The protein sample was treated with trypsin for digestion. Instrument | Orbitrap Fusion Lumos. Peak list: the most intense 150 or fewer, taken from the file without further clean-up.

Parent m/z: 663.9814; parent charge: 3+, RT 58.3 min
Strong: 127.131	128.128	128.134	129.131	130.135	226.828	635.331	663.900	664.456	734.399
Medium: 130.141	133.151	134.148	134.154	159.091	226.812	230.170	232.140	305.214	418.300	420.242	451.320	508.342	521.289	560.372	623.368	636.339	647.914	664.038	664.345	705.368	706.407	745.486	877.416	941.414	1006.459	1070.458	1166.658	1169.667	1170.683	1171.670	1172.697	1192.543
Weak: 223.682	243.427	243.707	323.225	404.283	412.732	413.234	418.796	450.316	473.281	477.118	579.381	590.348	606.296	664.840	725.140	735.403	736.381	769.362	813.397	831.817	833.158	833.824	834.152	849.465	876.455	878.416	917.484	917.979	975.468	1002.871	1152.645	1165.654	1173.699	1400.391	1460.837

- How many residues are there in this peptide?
  14 amino acid residues.

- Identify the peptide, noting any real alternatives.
  [TMTpro]-DTNVWEGDYQM[Oxidation]VGR (confidence 0.99)

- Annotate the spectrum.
  - 127.131: tag reporter
- 128.128: tag reporter
- 128.134: tag reporter
- 129.131: tag reporter
- 130.135: tag reporter
- 130.141: tag reporter
- 133.151: tag reporter
- 134.148: tag reporter
- 134.154: tag reporter
- 159.091: immonium W
- 232.140: y2+
- 305.214: cleaved tag
- 420.242: b1+
- 521.289: b2+
- 606.296: y5+
- 635.331: b3+
- 636.339: b3+ M+1
- 705.368: y6-CH4SO+
- 706.407: a4+
- 734.399: b4+
- 735.403: b4+ M+1
- 769.362: y6+
- 877.416: y8-CH4SO+
- 878.416: y8-CH4SO+ M+1
- 941.414: y8+
- 1006.459: y9-CH4SO+
- 1070.458: y9+
- 1192.543: y10-CH4SO+

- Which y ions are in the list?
  y2, y5, y6, y8 and y9.

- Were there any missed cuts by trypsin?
  No missed cleavages.

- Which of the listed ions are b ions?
  b1, b2, b3 and b4.

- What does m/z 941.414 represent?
  The peak at m/z 941.414 is assigned to y8+, which represents the last 8 residues (GDYQMVGR), charge 1+.